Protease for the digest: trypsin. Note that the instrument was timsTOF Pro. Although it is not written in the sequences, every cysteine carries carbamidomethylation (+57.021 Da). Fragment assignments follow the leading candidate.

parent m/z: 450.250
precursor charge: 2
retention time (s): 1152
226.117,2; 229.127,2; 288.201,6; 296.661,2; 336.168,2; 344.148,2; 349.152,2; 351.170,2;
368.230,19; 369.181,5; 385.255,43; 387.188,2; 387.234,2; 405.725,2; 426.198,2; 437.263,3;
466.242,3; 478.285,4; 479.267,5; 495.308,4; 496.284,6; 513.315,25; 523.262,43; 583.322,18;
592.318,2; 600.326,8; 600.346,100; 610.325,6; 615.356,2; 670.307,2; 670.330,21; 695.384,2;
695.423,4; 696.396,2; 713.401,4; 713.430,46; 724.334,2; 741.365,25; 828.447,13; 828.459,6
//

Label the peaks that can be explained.
m/z 288.201: y2
m/z 385.255: y3
m/z 513.315: y4
m/z 600.346: y5
m/z 713.430: y6
m/z 828.459: y7
m/z 387.188: b4
m/z 368.230: y3-NH3
m/z 496.284: y4-NH3
m/z 583.322: y5-NH3
m/z 695.423: y6-H2O
m/z 405.725: y7-H2O(2+)
m/z 226.117: internal QP

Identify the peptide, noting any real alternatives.
ADLSQPIR - 99%
Further peaks fit a co-eluting peptide: SAAFGYGAR (2+, m/z 450.22): y4 466.242, y5 523.262, y6 670.330, y7 741.365